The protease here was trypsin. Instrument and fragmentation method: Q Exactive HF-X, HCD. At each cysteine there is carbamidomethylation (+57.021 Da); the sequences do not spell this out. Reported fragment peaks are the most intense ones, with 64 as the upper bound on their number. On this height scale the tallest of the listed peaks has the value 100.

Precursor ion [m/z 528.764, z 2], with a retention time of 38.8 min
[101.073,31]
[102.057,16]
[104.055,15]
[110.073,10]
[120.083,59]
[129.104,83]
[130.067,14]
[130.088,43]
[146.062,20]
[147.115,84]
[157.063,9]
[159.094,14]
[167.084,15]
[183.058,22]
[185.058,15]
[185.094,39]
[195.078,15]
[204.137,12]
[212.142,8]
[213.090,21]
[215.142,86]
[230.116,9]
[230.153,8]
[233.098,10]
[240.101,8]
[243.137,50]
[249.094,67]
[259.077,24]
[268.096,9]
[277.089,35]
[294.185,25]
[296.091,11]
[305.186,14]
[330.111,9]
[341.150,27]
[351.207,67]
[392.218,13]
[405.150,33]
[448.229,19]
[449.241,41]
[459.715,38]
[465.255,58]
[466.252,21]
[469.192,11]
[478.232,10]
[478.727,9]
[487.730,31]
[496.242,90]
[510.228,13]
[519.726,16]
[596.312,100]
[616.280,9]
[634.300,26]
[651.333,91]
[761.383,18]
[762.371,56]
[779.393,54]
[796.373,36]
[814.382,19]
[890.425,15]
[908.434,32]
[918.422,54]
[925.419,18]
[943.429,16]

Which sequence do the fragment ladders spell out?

The precursor at m/z 528.764, charge 2+, has a neutral mass of 1055.513 Da.

y series from the C-terminal end, starting value H2O + H+ (19.018):
y1 147.115: +128.097 = K
y2 204.137: +57.022 = G
y3 305.186: +101.049 = T
y4 392.218: +87.032 = S
y5 449.241: +57.023 = G
y6 596.312: +147.071 = F
y? 814.382: +218.070 = a gap, perhaps A + M(+15.99), or M + S
y? 943.429: +129.047 = E
From the end of the y ladder to the whole peptide (MH+): 113.09 = L/I

Partial sequence: LE[218.070]FGSTGK. Each L may be isoleucine.

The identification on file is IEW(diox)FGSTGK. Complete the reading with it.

The gap of 218.070 is W(diox), calculated 218.069.
The whole peptide comes to 1055.492 Da, against 1055.513 measured.

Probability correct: 90%
Assigned peaks: 147.115 [y1]; 204.137 [y2]; 305.186 [y3]; 392.218 [y4]; 449.241 [y5]; 596.312 [y6]; 814.382 [y7]; 943.429 [y8]; 243.137 [b2]; 129.104 [y1-H2O]; 130.088 [y1-NH3]; 796.373 [y7-H2O]; 925.419 [y8-H2O]; 215.142 [a2]; 102.057 [imm E]; 120.083 [imm F]; 159.094 [imm W]